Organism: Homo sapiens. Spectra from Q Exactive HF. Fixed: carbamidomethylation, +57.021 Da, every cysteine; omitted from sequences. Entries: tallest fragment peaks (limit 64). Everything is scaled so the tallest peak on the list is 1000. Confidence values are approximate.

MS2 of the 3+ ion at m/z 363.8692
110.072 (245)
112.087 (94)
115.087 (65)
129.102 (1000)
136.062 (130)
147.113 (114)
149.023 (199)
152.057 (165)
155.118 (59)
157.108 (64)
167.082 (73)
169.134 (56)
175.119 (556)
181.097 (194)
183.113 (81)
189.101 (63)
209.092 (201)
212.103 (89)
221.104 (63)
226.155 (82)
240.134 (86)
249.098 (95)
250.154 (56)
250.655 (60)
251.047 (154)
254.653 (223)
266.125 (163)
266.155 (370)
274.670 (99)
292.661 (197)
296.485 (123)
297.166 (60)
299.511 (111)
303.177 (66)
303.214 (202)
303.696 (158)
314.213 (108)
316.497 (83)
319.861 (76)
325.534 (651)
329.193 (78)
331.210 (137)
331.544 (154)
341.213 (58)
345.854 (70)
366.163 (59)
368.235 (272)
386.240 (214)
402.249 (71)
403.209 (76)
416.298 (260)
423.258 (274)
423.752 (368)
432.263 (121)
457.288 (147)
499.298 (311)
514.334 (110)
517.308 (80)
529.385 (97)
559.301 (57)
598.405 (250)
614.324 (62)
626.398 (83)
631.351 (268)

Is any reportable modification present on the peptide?
Yes, namely phosphorylation on S4.

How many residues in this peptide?
It contains 8 residues.

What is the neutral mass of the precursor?
1088.586 Da, calculated as (m/z − 1.00728) × 3.

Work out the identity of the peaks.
{"y1": 175.12, "y2": 303.21, "y3": 416.30, "y4": 529.39, "y1-H2O": 157.11, "y5-H3PO4": 598.41, "y6-H3PO4 2+": 368.24, "y7-H3PO4 2+": 432.26, "b2-NH3": 240.13, "b3-NH3 2+": 189.10, "precursor-H3PO4 3+": 331.21, "imm. H": 110.07, "imm. R-NH3": 112.09, "precursor-H3PO4 3+ M+1": 331.54}

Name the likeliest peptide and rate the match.
KQHS[Phospho]LLKR
Match probability: 99%

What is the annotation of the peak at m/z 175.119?
What appears at m/z 175.119 is y1, namely the last residue (R), charge 1+.

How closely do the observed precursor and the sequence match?
The calculated m/z comes out at 363.8691, for an error of +0.2 ppm.